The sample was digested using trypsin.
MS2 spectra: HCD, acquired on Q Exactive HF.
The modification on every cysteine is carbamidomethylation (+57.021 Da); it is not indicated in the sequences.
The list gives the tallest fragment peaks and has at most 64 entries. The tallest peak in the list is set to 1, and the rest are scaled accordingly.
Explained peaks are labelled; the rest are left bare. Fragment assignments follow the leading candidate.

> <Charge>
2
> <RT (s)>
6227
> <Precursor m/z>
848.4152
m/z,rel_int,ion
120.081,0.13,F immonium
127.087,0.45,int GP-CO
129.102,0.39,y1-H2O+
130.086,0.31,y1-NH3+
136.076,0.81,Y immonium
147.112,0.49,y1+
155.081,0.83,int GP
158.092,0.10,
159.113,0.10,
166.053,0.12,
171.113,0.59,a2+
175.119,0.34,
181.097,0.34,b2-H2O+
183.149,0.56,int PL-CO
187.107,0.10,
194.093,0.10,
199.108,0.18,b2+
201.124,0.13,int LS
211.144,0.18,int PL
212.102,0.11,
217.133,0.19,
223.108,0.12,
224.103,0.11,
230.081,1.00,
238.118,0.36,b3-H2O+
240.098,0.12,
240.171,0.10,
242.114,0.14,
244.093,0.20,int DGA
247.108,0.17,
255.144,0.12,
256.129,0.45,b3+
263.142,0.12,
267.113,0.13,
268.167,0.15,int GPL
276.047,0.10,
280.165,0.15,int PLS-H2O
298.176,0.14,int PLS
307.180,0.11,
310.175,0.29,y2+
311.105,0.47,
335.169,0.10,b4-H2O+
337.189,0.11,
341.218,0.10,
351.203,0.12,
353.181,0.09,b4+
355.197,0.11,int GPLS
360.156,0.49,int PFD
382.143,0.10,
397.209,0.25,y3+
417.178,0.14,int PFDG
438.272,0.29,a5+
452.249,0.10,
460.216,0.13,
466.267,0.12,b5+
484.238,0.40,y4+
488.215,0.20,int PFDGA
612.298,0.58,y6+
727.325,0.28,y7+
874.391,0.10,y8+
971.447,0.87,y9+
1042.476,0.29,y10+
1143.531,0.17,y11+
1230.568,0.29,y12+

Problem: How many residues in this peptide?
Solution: 17 residues in total.

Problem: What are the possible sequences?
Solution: PTGPLSTAPFDGASSYK - 99%

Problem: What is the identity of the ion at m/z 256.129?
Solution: Ion: b3+. m/z: 256.129. Corresponds to the first 3 residues (PTG), charge 1+.

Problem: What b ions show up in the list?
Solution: b2, b3, b4 and b5.